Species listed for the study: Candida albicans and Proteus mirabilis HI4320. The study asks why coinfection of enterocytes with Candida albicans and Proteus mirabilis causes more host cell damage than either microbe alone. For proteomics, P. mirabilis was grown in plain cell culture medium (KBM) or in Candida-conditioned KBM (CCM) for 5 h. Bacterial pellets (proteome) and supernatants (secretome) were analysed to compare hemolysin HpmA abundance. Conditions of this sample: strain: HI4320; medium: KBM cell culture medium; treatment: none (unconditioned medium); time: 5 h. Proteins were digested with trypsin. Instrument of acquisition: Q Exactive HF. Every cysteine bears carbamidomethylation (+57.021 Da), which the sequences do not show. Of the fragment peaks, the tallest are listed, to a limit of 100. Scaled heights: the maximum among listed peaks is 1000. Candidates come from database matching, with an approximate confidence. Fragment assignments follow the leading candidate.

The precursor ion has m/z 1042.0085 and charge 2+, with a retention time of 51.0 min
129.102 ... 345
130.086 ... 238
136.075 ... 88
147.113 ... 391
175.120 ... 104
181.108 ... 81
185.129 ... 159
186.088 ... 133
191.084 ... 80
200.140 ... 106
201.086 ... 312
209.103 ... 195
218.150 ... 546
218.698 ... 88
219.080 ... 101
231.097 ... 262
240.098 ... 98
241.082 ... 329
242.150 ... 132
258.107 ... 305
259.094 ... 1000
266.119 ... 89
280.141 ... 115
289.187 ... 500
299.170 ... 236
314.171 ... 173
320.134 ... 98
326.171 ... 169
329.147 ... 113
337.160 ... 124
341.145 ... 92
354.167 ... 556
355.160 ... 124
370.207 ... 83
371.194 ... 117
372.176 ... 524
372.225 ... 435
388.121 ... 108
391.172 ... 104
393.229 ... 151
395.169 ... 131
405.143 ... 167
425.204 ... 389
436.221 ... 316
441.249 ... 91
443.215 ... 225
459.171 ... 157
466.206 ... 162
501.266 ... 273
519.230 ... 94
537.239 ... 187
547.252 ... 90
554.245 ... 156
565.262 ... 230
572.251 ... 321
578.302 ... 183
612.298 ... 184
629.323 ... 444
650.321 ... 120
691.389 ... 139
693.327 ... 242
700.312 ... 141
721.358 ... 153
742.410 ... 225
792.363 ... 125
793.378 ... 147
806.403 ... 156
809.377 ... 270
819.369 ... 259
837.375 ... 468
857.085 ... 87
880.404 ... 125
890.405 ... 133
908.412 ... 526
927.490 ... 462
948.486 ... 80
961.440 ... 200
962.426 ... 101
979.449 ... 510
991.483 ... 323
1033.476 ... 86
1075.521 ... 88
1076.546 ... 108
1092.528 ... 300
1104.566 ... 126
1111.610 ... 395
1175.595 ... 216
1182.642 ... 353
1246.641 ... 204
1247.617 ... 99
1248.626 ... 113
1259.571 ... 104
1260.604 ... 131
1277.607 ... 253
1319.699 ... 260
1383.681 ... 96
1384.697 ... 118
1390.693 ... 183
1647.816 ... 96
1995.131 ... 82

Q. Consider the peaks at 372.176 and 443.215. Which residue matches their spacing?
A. The distance between the peaks is 71.039, which fits the residue mass of alanine (A), 71.037.

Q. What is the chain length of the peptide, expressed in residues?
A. Number of residues: 19.

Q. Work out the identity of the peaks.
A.
m/z 147.11: y1 +K
m/z 218.15: y2 +A
m/z 289.19: y3 +A
m/z 436.22: y4 +M[Oxidation]
m/z 565.26: y5 +E
m/z 693.33: y6 +Q
m/z 806.40: y7 +I
m/z 991.48: y9 +GQ
m/z 1104.57: y10 +L
m/z 1175.60: y11 +A
m/z 1246.64: y12 +A
m/z 1383.68: y13 +H
m/z 259.09: b2 +EE
m/z 372.18: b3 +I
m/z 443.22: b4 +A
m/z 572.25: b5 +E
m/z 700.31: b6 +Q
m/z 837.38: b7 +H
m/z 908.41: b8 +A
m/z 979.45: b9 +A
m/z 1092.53: b10 +L
m/z 1277.61: b12 +GQ
m/z 1390.69: b13 +I
m/z 1647.82: b15 +QE
m/z 129.10: y1-H2O
m/z 130.09: y1-NH3
m/z 200.14: y2-H2O
m/z 372.23: y4-CH4SO
m/z 501.27: y5-CH4SO
m/z 547.25: y5-H2O
m/z 629.32: y6-CH4SO
m/z 742.41: y7-CH4SO
m/z 927.49: y9-CH4SO
m/z 1111.61: y11-CH4SO
m/z 1182.64: y12-CH4SO
m/z 1319.70: y13-CH4SO
m/z 241.08: b2-H2O
m/z 354.17: b3-H2O
m/z 425.20: b4-H2O
m/z 554.25: b5-H2O
m/z 819.37: b7-H2O
m/z 890.41: b8-H2O
m/z 961.44: b9-H2O
m/z 962.43: b9-NH3
m/z 1075.52: b10-NH3
m/z 1260.60: b12-NH3
m/z 231.10: a2
m/z 809.38: a7
m/z 181.11: internal HA-CO
m/z 185.13: internal IA
m/z 186.09: internal GQ
m/z 191.08: internal M[Oxidation]A-CO
m/z 201.09: internal AE
m/z 209.10: internal HA
m/z 219.08: internal M[Oxidation]A
m/z 240.10: internal EQ-H2O
m/z 242.15: internal QI
m/z 258.11: internal EQ
m/z 280.14: internal HAA
m/z 299.17: internal LGQ
m/z 314.17: internal EIA
m/z 329.15: internal AEQ
m/z 337.16: internal QHA
m/z 370.21: internal QIQ
m/z 371.19: internal IQE
m/z 395.17: internal EQH
m/z 405.14: internal QEM[Oxidation]
m/z 466.21: internal AEQH

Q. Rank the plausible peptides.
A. EEIAEQHAALGQIQEM[Oxidation]AAK
Certainty: confident

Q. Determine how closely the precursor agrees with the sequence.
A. That is an error of -1.3 ppm, since the calculated m/z is 1042.0099.

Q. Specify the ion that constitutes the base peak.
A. The signal at m/z 259.094 corresponds to b2, namely the first 2 residues (EE), charge 1+.